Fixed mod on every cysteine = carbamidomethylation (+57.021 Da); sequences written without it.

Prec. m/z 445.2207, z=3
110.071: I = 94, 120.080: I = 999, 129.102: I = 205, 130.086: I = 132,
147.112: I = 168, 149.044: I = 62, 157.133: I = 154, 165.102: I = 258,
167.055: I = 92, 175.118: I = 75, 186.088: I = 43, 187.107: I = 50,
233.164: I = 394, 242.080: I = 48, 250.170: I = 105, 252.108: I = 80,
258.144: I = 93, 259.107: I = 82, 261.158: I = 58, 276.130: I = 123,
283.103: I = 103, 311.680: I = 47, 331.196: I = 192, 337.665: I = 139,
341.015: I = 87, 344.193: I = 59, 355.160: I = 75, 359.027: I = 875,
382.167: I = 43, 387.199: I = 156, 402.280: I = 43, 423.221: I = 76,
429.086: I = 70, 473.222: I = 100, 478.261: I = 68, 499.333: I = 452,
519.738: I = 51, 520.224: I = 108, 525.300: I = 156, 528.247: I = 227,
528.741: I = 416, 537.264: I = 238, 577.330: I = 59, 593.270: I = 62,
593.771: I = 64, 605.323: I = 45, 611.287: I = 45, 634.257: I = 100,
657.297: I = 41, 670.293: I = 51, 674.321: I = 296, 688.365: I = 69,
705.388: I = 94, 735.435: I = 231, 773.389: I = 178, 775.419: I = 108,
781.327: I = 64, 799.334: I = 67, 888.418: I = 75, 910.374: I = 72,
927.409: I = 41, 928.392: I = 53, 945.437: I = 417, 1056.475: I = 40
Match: IFQGN[Deamidated]VHNFEK
Certainty: confident
PTMs: deamidation on N5; Bonds covered: 8 of 10; From protein: U5 small nuclear ribonucleoprotein 40 kDa protein (SNRNP40, Q96DI7); Protein positions: 276-286; Taxon: Homo sapiens; Residues the ladder does not order: I1-F2, F9-E10
Marked peaks: imm. H 110.071 | imm. F 120.080 | y(1)-H2O 129.102 | y(1)-NH3 130.086 | y(1) 147.112 | int QG 186.088 | a(2) 233.164 | int HN 252.108 | y(2)-H2O 258.144 | b(2) 261.158 | y(5)²⁺ 337.665 | y(6)²⁺ 387.199 | y(3) 423.221 | y(8)²⁺ 473.222 | y(9)-H2O²⁺ 528.247 | y(9)-NH3²⁺ 528.741 | y(4) 537.264 | y(5)-NH3 657.297 | y(5) 674.321 | y(6) 773.389 | y(7) 888.418 | y(8) 945.437 | y(9)-NH3 1056.475
Looks chimeric with: KGPELPLVPVKR/3 at m/z 444.95, with y(1) 175.118 | y(3) 402.280 | y(4) 499.333 | b(5) 525.300 | b(7) 735.435

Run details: The sample comes from Homo sapiens. Proteins were digested with trypsin. Precursor fragmentation: HCD.